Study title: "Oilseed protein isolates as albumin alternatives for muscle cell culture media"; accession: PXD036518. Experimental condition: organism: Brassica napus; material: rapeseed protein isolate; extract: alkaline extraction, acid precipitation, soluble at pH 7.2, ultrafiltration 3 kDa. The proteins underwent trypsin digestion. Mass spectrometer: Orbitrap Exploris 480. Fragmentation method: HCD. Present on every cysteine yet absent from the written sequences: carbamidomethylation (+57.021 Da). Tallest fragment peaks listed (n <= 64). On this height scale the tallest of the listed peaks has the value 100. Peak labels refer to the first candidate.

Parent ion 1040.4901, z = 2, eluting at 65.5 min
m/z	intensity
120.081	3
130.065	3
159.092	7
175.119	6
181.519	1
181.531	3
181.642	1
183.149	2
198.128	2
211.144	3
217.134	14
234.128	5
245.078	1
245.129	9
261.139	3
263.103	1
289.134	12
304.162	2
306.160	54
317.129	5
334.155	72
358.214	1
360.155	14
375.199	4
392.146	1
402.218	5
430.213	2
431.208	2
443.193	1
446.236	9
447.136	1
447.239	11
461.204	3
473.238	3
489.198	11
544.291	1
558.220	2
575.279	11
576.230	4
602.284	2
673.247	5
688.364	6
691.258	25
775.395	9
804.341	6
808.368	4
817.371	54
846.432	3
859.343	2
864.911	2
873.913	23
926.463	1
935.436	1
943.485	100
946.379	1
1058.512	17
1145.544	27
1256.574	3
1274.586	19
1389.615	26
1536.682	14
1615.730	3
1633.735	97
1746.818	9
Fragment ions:
120.081	imm. F
159.092	imm. W
175.119	y1+
183.149	int. LP-CO
211.144	int. LP
217.134	int. PF-CO
245.078	int. DE
245.129	int. PF
263.103	int. FD
304.162	y2+
306.160	a2+
334.155	b2+
358.214	int. FLP
360.155	int. PFD
375.199	y3+
392.146	int. FDE
446.236	y4+
447.136	int. DESD
447.239	b3+
473.238	int. LPFD
489.198	int. PFDE
544.291	b4+
575.279	y5+
576.230	int. PFDES
688.364	y6+
691.258	int. PFDESD
775.395	y7+
808.368	y15-H2O++
817.371	y15++
846.432	y8+
864.911	y16-H2O++
873.913	y16++
926.463	y9-NH3+
935.436	b7+
943.485	y9+
1058.512	y10+
1145.544	y11+
1256.574	y12-H2O+
1274.586	y12+
1389.615	y13+
1536.682	y14+
1615.730	y15-H2O+
1633.735	y15+
1746.818	y16+
Ranking:
1. WFLPFDESDPASIEAAER - very strong
Calculated mass: 2078.9585 Da
Mass error: +3.4 ppm
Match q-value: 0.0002
Order not fixed by the main ion series: W1-F2